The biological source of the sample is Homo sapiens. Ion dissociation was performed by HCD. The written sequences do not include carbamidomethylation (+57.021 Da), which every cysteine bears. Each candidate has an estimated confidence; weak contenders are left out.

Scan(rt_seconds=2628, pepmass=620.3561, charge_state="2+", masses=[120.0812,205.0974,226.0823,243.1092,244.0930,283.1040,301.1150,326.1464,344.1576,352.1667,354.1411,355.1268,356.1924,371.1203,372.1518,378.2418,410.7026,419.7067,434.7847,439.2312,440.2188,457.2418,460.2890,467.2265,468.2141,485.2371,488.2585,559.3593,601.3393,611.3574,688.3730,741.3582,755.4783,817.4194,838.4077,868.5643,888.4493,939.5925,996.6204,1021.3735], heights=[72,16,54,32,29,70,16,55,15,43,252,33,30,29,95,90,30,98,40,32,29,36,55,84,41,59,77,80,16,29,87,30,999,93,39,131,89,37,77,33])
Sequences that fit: {"ENGALPVVSVVR": 0.99}
Mods: none
Elemental formula: C54H94N16O17
Calculated mass: 1238.6983 Da
Protein: Exosome complex component CSL4 (EXOSC1, Q9Y3B2)
Peak annotations: b2-H2O = 226.08 | int NGA = 243.11 | b2 = 244.09 | b3-H2O = 283.10 | b3 = 301.12 | a4 = 344.16 | b4-H2O = 354.14 | b4-NH3 = 355.13 | int NGAL = 356.19 | b4 = 372.15 | y7++ = 378.24 | y8++ = 434.78 | a5 = 457.24 | y4 = 460.29 | b5-H2O = 467.23 | b5-NH3 = 468.21 | b5 = 485.24 | y5 = 559.36 | p-H2O++ = 611.36 | y7 = 755.48 | y8 = 868.56 | y9 = 939.59 | y10 = 996.62